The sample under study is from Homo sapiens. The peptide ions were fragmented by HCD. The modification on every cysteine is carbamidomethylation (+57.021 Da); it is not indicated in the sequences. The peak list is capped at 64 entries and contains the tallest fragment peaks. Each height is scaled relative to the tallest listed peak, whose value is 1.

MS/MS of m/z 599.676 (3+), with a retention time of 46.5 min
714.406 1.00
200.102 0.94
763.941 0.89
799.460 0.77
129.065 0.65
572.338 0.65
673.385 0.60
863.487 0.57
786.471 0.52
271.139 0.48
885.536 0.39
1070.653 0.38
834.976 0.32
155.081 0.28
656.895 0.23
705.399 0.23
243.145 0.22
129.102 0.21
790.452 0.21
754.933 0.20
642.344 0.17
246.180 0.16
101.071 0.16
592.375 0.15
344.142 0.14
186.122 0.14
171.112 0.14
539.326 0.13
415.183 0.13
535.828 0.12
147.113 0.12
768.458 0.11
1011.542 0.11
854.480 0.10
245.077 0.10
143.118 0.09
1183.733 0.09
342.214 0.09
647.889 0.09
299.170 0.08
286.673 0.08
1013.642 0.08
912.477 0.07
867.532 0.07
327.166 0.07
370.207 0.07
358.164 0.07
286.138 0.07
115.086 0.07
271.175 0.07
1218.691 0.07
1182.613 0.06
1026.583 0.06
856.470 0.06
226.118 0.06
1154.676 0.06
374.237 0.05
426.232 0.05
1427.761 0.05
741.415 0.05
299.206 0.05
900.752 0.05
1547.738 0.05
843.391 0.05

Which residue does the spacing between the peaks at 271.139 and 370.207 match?
Gap of 99.068 observed, consistent with residue mass 99.068 for valine (V).

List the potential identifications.
AGAAVDELGKVLTPTQVK
Reliability: confident, 99%

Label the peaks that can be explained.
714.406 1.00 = y13^2
200.102 0.94 = b3
763.941 0.89 = y14^2
799.460 0.77 = y15^2
129.065 0.65 = b2
572.338 0.65 = y5
673.385 0.60 = y6
863.487 0.57 = y17^2
786.471 0.52 = y7
271.139 0.48 = b4
885.536 0.39 = y8
1070.653 0.38 = y10
834.976 0.32 = y16^2
155.081 0.28 = ?
656.895 0.23 = y12^2
705.399 0.23 = y13-H2O^2
243.145 0.22 = a4
129.102 0.21 = y1-H2O
790.452 0.21 = y15-H2O^2
754.933 0.20 = y14-H2O^2
642.344 0.17 = ?
246.180 0.16 = y2
101.071 0.16 = a2
592.375 0.15 = y11^2
344.142 0.14 = int(VDE)
186.122 0.14 = int(GK)
171.112 0.14 = int(AV)
539.326 0.13 = ?
415.183 0.13 = int(AVDE)
535.828 0.12 = y10^2
147.113 0.12 = y1
768.458 0.11 = y7-H2O
1011.542 0.11 = b11
854.480 0.10 = y17-H2O^2
245.077 0.10 = int(DE)
143.118 0.09 = int(AV-CO)
1183.733 0.09 = y11
342.214 0.09 = a5
647.889 0.09 = y12-H2O^2
299.170 0.08 = int(GAAV)
286.673 0.08 = y5^2
1013.642 0.08 = ?
912.477 0.07 = b10
867.532 0.07 = y8-H2O
327.166 0.07 = int(PTQ)
370.207 0.07 = b5
358.164 0.07 = ?
286.138 0.07 = int(AVD)
115.086 0.07 = ?
271.175 0.07 = ?
1218.691 0.07 = ?
1182.613 0.06 = ?
1026.583 0.06 = ?
856.470 0.06 = ?
226.118 0.06 = ?
1154.676 0.06 = ?
374.237 0.05 = y3
426.232 0.05 = int(PTQV)
1427.761 0.05 = ?
741.415 0.05 = ?
299.206 0.05 = int(LGK)
900.752 0.05 = ?
1547.738 0.05 = ?
843.391 0.05 = ?

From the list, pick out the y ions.
y1, y2, y3, y5, y6, y7, y8, y10, y11, y12, y13, y14, y15, y16 and y17.

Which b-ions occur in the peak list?
b2, b3, b4, b5, b10 and b11.

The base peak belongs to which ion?
The peak at m/z 714.406 belongs to y13^2, i.e. the last 13 residues (DELGKVLTPTQVK), charge 2+.

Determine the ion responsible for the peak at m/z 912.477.
The peak at m/z 912.477 comes from b10, that is, the first 10 residues (AGAAVDELGK), charge 1+.